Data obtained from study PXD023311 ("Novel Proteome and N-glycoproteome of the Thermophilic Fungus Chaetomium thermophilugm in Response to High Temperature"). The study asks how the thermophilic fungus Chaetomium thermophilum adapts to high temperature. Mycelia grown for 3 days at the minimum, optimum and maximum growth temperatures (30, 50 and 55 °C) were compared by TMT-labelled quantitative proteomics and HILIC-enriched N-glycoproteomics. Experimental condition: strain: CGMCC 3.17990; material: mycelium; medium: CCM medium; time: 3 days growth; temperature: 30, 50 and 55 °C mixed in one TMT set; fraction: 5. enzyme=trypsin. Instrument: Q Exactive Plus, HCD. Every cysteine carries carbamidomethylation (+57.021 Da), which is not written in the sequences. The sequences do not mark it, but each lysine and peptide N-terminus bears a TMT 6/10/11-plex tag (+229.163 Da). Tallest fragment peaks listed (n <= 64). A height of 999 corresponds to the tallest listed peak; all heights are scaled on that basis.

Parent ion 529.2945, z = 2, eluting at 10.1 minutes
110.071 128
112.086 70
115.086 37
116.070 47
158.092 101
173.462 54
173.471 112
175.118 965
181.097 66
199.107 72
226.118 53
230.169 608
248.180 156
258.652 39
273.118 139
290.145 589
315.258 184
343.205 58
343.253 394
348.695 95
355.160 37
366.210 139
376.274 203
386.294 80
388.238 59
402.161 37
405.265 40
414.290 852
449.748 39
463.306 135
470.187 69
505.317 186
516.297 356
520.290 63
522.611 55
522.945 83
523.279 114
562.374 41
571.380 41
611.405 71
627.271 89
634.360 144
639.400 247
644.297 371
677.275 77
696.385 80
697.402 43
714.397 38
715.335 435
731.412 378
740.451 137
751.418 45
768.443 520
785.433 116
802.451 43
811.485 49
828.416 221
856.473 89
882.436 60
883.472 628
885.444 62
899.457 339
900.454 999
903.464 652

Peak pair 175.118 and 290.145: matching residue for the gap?
The gap comes to 115.027. The residue that fits is aspartate (D), residue mass 115.027.

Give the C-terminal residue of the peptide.
Arginine, R.

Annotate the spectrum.
ion	m/z
y(1) +R	175.118
y(2) +D	290.145
y(5) +PQE	644.297
y(6) +A	715.335
b(1) +L	343.253
b(2) +A	414.290
b(4) +PQ	639.400
b(5) +E	768.443
b(6) +D	883.472
y(1)-NH3	158.092
y(2)-NH3	273.118
y(3)-NH3	402.161
y(5)-NH3	627.271
b(5)-NH3	751.418
a(1)	315.258
a(2)	386.294
a(4)	611.405
a(5)	740.451
p-H2O++	520.290
internal PQ	226.118
internal PQE	355.160
internal PQED	470.187
Imm-R-NH3	112.086
cleaved tag	230.169

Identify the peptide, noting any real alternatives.
LAPQEDR - strong

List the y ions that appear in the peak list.
y1, y2, y5 and y6.

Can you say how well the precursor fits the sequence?
m/z calculated: 529.2956. Resulting error: -2.1 ppm.

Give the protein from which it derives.
Uncharacterized protein (CTHT_0033390, G0S5R9, Chaetomium thermophilum), residues 424 to 430.